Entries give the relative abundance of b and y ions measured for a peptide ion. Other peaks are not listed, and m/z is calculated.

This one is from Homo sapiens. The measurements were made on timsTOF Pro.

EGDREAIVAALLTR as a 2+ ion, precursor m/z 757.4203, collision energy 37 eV
276.1666 87.35 (y_2)
458.1994 43.68 (b_4)
573.3719 12.65 (y_5)
644.4090 51.71 (y_6)
658.2791 11.49 (b_6)
743.4774 12.65 (y_7)
856.5615 62.06 (y_8)
927.5986 33.33 (y_9)
941.4687 100.00 (b_9)
1056.6411 12.65 (y_10)
1125.5898 57.47 (b_11)
1238.6740 32.18 (b_12)
1339.7216 74.71 (b_13)

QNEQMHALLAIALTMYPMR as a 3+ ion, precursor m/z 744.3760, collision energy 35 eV
243.1088 11.90 (b_2)
306.1594 50.00 (y_2)
372.1514 33.33 (b_3)
384.6583 5.95 (b_6(2+))
399.6855 54.15 (y_6(2+))
403.2122 49.41 (y_3)
420.1769 35.72 (b_7(2+))
476.7189 54.79 (b_8(2+))
500.2100 26.20 (b_4)
533.2609 67.87 (b_9(2+))
566.2755 80.96 (y_4)
568.7795 100.00 (b_10(2+))
625.3215 54.15 (b_11(2+))
660.8401 74.41 (b_12(2+))
697.3160 49.41 (y_5)
768.3093 37.50 (b_6)
798.3637 67.87 (y_6)
800.9387 13.10 (y_14(2+))
833.4262 16.08 (b_15(2+))
839.3464 20.24 (b_7)
911.4478 33.33 (y_7)
930.4883 16.08 (y_16(2+))
952.4305 19.64 (b_8)
982.4849 42.85 (y_8)
995.0096 14.88 (y_17(2+))
1052.0310 18.46 (y_18(2+))
1065.5146 13.10 (b_9)
1095.5690 43.46 (y_9)
1136.5518 25.59 (b_10)
1166.6061 20.84 (y_10)
1249.6357 17.26 (b_11)

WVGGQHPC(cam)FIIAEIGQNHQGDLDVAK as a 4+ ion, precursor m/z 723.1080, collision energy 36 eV
218.1499 51.22 (y_2)
286.1550 66.11 (b_2)
317.2183 36.35 (y_3)
343.1765 41.33 (b_3)
359.1925 9.09 (y_7(2+))
400.1979 35.55 (b_4)
432.2453 27.27 (y_4)
491.7513 56.20 (y_9(2+))
528.2565 37.18 (b_5)
535.2372 9.92 (b_9(2+))
545.3293 34.72 (y_5)
548.7727 75.20 (y_10(2+))
591.7793 43.80 (b_10(2+))
612.8020 22.31 (y_11(2+))
641.3127 83.45 (y_12(2+))
648.3214 23.14 (b_11(2+))
660.3563 28.10 (y_6)
665.3154 51.22 (b_6)
697.8548 34.72 (y_13(2+))
717.3777 100.00 (y_7)
762.3682 22.31 (b_7)
762.3761 73.54 (y_14(2+))
797.8947 71.09 (y_15(2+))
833.4139 29.76 (b_15(2+))
845.4363 36.35 (y_8)
854.4366 42.97 (y_16(2+))
910.9787 68.60 (y_17(2+))
982.4952 27.27 (y_9)
984.5129 38.84 (y_18(2+))
1069.4673 19.01 (b_9)
1087.0234 9.09 (b_19(2+))
1096.5382 8.26 (y_10)
1113.0546 52.88 (y_20(2+))
1181.5841 19.01 (y_21(2+))
1182.5513 34.72 (b_10)
1224.5968 9.09 (y_11)
1229.5897 10.74 (b_22(2+))
1281.6182 38.84 (y_12)
1394.7023 19.01 (y_13)

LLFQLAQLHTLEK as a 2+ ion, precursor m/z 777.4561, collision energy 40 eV
227.1754 85.69 (b_2)
374.2438 64.75 (b_3)
389.2395 57.13 (y_3)
490.2871 77.15 (y_4)
502.3024 88.57 (b_4)
615.3865 49.51 (b_5)
627.3461 30.47 (y_5)
686.4236 34.28 (b_6)
740.4301 100.00 (y_6)
868.4887 47.61 (y_7)
927.5662 9.52 (b_8)
939.5258 51.42 (y_8)
1052.6099 60.01 (y_9)
1165.6729 15.23 (b_10)
1180.6685 51.42 (y_10)
1278.7568 39.99 (b_11)
1327.7368 23.80 (y_11)

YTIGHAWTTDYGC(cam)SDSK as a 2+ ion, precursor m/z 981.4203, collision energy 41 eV
234.1448 70.75 (y_2)
349.1718 53.66 (y_3)
436.2038 51.22 (y_4)
643.3198 24.39 (b_6)
653.2559 56.10 (y_6)
816.3193 63.43 (y_7)
829.3992 100.00 (b_7)
931.3462 80.47 (y_8)
1133.4415 24.39 (y_10)
1146.5215 26.83 (b_10)
1390.5580 31.71 (y_12)

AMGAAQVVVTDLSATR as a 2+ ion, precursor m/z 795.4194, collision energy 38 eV
260.1064 73.34 (b_3)
331.1435 71.68 (b_4)
347.2037 68.31 (y_3)
402.1806 41.67 (b_5)
434.2358 98.34 (y_4)
530.2391 66.65 (b_6)
547.3198 78.32 (y_5)
629.3076 16.66 (b_7)
662.3468 35.01 (y_6)
728.3760 83.35 (b_8)
763.3945 63.33 (y_7)
827.4444 39.99 (b_9)
862.4629 75.00 (y_8)
961.5313 39.99 (y_9)
1043.5190 100.00 (b_11)
1060.5997 75.00 (y_10)
1188.6583 53.32 (y_11)
1243.6351 35.01 (b_13)
1259.6954 71.68 (y_12)
1314.6722 43.33 (b_14)

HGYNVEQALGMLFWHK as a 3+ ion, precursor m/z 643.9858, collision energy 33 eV
284.1717 57.71 (y_2)
350.6561 64.94 (b_6(2+))
358.1510 45.36 (b_3)
450.2039 12.37 (b_8(2+))
470.2510 52.59 (y_3)
472.1939 47.41 (b_4)
506.7460 21.66 (b_9(2+))
571.2623 73.19 (b_5)
617.3195 45.36 (y_4)
700.3049 91.75 (b_6)
730.4035 38.13 (y_5)
828.3635 100.00 (b_7)
861.4440 13.40 (y_6)
899.4006 75.24 (b_8)
918.4655 41.24 (y_7)
1031.5496 44.34 (y_8)
1102.5867 14.43 (y_9)
1200.5466 24.74 (b_11)

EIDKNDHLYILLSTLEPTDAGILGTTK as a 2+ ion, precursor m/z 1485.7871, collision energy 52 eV
689.4192 80.47 (y_7)
715.3257 75.59 (b_6)
760.4564 24.39 (y_8)
965.4687 65.87 (b_8)
1202.6263 65.87 (y_12)
1241.6161 100.00 (b_10)
1354.7002 56.10 (b_11)

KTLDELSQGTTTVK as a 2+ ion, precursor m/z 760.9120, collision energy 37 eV
230.1499 21.02 (b_2)
246.1812 62.40 (y_2)
343.2340 41.41 (b_3)
347.2289 52.88 (y_3)
448.2766 33.13 (y_4)
458.2609 83.45 (b_4)
549.3243 42.68 (y_5)
587.3035 36.30 (b_5)
606.3457 100.00 (y_6)
700.3876 29.30 (b_6)
734.4043 64.99 (y_7)
787.4196 28.03 (b_7)
821.4363 62.40 (y_8)
915.4782 19.75 (b_8)
934.5204 76.42 (y_9)
972.4996 14.65 (b_9)
1063.5630 49.05 (y_10)
1073.5474 23.57 (b_10)
1178.5900 35.67 (y_11)
1275.6427 15.28 (b_12)
1291.6740 33.13 (y_12)
1374.7111 21.66 (b_13)
1392.7217 31.84 (y_13)